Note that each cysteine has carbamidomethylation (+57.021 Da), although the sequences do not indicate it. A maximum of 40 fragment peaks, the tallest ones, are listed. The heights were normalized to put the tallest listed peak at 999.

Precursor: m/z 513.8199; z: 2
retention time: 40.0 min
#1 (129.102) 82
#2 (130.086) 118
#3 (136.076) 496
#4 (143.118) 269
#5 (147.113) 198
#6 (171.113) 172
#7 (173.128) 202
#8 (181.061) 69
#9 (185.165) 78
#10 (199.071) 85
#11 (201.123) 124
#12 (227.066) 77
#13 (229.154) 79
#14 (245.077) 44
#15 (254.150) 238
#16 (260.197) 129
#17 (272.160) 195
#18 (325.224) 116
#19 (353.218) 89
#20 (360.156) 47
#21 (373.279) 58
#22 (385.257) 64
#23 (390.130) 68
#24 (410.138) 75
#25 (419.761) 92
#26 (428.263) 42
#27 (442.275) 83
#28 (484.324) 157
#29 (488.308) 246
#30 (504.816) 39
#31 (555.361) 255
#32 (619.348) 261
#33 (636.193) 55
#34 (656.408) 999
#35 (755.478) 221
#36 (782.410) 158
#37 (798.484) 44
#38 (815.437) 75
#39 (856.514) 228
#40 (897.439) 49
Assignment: GLTVTAVRPL - very high, 99%
Formula: C46H83N13O13
Calculated mass: 1025.6233 Da
Precursor mass error: +1.9 ppm
Intensity explained: 53%
Backbone bonds with an ion: 7 of 9
Measured neutral mass: 1025.625 Da
Peak labels: 143.118: a2, 171.113: b2, 173.128: internal TV-CO, 201.123: internal TV, 229.154: y2, 254.150: b3-H2O, 272.160: b3, 353.218: b4-H2O, 385.257: y3, 419.761: y8-H2O++, 428.263: internal TAVR, 484.324: y4, 504.816: precursor-H2O++, 555.361: y5, 656.408: y6, 755.478: y7, 798.484: b8

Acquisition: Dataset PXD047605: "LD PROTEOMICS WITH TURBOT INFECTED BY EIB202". Organism of origin: Scophthalmus maximus. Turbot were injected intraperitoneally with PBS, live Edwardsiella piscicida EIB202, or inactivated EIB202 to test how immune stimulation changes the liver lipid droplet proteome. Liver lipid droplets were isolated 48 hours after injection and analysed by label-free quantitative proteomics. Sample conditions: material: liver lipid droplets; time: 48 hours post-injection; treatment: PBS injection (control). Cleavage enzyme: trypsin. Instrument: Q Exactive HF (fragmentation by HCD).